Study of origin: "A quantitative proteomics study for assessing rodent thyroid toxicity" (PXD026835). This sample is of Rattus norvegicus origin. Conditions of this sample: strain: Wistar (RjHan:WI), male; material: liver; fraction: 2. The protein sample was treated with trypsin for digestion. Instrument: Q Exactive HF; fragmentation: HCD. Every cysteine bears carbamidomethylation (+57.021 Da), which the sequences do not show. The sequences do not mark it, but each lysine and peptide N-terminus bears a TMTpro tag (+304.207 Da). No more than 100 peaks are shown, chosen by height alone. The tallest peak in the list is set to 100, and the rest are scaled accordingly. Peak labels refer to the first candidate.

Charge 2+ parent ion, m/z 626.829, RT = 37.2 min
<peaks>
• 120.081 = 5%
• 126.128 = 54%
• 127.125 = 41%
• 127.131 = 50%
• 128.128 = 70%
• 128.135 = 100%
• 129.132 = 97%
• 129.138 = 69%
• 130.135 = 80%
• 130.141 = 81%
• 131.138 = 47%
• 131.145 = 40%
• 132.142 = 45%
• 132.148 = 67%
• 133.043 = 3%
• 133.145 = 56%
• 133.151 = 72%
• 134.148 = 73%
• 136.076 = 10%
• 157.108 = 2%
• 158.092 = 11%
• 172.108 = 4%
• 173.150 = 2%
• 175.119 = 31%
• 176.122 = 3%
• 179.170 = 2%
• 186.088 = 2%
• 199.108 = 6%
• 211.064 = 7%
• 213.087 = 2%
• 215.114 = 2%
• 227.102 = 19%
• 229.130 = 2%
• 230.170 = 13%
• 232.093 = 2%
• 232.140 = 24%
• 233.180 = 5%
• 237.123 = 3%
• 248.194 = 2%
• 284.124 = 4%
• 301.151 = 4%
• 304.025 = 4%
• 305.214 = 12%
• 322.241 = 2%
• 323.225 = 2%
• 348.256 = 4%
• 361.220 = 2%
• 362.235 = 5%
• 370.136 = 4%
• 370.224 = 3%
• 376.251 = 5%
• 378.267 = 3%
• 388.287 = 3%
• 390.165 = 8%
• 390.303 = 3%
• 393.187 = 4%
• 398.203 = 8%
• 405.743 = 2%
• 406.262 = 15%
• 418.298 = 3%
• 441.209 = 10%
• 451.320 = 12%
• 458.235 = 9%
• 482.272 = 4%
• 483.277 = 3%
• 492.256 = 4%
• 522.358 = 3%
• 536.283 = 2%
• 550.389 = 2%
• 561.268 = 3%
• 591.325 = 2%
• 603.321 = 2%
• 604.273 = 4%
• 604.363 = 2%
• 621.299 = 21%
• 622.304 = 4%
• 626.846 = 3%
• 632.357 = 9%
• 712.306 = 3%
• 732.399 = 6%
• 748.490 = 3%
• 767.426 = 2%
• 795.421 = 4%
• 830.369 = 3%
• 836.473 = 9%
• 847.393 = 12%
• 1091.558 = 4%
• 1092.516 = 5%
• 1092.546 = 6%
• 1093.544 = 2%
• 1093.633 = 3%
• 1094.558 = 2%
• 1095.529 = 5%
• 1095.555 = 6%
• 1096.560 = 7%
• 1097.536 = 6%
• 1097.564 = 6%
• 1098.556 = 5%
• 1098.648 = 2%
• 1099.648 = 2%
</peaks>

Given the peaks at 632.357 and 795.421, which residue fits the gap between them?
A residue mass of 163.063, that of tyrosine (Y), matches the observed gap of 163.064.

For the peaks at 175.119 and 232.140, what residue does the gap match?
The difference is 57.021, which corresponds to glycine (G), residue mass 57.021.

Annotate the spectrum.
reporter 126.128, reporter 127.125, reporter 127.131, reporter 128.128, reporter 128.135, reporter 129.132, reporter 129.138, reporter 130.135, reporter 130.141, reporter 131.138, reporter 131.145, reporter 132.142, reporter 132.148, reporter 133.145, reporter 133.151, reporter 134.148, imm Y 136.076, y1-H2O 157.108, y1-NH3 158.092, y1 175.119, y1 isotope 176.122, y2-NH3 215.114, y2 232.140, PEG internal 284.124, whole tag 305.214, a1 378.267, PEY internal 390.165, b1 406.262, y4-NH3 441.209, y4 458.235, y5-NH3 604.273, a3 604.363, y5 621.299, y5 isotope 622.304, b3 632.357, a4 767.426, b4 795.421, y7-NH3 830.369, y7 847.393

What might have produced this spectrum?
TPEYPEGR [98%]

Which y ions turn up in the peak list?
y1, y2, y4, y5 and y7.